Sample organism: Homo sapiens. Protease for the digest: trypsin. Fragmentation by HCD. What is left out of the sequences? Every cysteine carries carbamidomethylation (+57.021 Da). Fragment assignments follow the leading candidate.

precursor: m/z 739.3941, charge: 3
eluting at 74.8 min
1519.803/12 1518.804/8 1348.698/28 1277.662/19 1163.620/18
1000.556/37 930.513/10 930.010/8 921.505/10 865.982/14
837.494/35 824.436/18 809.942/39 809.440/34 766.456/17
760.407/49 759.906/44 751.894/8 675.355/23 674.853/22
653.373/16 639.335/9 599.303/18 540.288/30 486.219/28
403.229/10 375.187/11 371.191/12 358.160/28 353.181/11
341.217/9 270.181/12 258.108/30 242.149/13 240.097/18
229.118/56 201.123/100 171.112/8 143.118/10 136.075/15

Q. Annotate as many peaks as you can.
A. y3 +QQK at 403.229; y4 +H at 540.288; y5 +L at 653.373; y6 +L at 766.456; y7 +A at 837.494; y8 +Y at 1000.556; y9 +Y at 1163.620; y10 +N at 1277.662; y10²⁺ at 639.335; y11 +A at 1348.698; y11²⁺ at 674.853; y13 +GI at 1518.804; y13²⁺ at 759.906; y14²⁺ +V at 809.440; y15²⁺ +L at 865.982; y16²⁺ +Q at 930.010; b2 +DL at 229.118; b3 +E at 358.160; b4 +Q at 486.219; b5 +L at 599.303; b9-H2O at 921.505; a2 at 201.123; int GI-CO at 143.118; int GI at 171.112; int EQ-H2O at 240.097; int QL at 242.149; int EQ at 258.108; int LVG at 270.181; int QLV at 341.217; int LEQ-H2O at 353.181; int LEQ at 371.191; imm(Y) at 136.075; y11²⁺ M+1 at 675.355; y13²⁺ M+1 at 760.407; y14²⁺ M+1 at 809.942; y16²⁺ M+1 at 930.513; y13 M+1 at 1519.803

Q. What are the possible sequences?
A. DLEQLVGIANYYALLHQQK
ID confidence: 99%
Runners-up: none found

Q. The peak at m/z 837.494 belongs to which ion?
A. The identity of the m/z 837.494 peak is y7: the last 7 residues (ALLHQQK), charge 1+.

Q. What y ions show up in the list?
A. y3, y4, y5, y6, y7, y8, y9, y10, y11, y13, y14, y15 and y16.

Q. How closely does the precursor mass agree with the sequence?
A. m/z (calc) = 739.3952; error = -1.5 ppm.

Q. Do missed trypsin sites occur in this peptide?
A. Count: 0.